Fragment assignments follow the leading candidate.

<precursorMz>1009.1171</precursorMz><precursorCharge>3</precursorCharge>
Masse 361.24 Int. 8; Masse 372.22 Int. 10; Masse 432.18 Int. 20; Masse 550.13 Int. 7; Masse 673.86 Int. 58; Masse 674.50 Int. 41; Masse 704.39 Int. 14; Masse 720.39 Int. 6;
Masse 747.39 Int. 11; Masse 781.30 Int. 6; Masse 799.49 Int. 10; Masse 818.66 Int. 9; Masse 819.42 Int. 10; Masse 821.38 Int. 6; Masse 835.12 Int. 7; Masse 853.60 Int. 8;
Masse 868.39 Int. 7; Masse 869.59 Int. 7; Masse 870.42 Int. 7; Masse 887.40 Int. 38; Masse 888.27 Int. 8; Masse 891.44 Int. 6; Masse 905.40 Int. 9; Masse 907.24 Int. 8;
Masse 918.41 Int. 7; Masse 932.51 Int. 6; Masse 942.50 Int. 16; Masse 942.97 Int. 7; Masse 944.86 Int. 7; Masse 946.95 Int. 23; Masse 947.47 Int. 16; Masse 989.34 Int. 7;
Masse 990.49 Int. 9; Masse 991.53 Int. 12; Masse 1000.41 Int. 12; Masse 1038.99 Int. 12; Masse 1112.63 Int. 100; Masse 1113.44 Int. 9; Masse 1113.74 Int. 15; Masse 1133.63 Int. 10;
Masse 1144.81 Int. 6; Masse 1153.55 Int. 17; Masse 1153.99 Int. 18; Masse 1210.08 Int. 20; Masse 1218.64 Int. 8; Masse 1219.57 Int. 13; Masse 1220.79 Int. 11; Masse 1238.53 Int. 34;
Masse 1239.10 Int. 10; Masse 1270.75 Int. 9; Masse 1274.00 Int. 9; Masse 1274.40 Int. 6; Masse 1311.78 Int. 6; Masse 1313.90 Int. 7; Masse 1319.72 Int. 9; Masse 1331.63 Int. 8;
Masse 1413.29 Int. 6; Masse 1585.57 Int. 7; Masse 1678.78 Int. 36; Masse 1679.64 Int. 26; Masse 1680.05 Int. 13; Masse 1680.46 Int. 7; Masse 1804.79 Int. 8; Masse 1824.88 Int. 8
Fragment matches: 918.41 y16++, 946.95 y17++, 1038.99 y19++, 1153.99 y21++, 1210.08 y22++, 1238.53 y23++, 1274.00 y24++, 1331.63 y25++, 1413.29 y26++, 942.50 y26+++, 550.13 b5, 720.39 b7, 835.12 b8, 1133.63 b11, 1319.72 b13, 799.49 y6-H2O, 1000.41 y8-NH3, 932.51 b9-NH3
Peptide: AEYDAGLDNALGEGDSELTSEAEREEVR [high, 90%]
PTMs: none
Monoisotopic mass: 3024.3432 Da
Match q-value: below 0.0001
Species: Prymnesium parvum
Observed mass: 3024.329 Da
Order not shown by the fragments: A1-E2, A10-L11, G14-R28

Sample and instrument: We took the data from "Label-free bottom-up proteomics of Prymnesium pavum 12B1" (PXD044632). Sample: Prymnesium parvum. Sample details: strain: 12B1; material: lyophilized cell pellet; extract: tryptic peptides (urea/SDS lysate). Proteins were digested with trypsin. MS2 spectra: CID, acquired on Orbitrap Fusion. Fragment masses are of low resolution, good to about 0.5 m/z.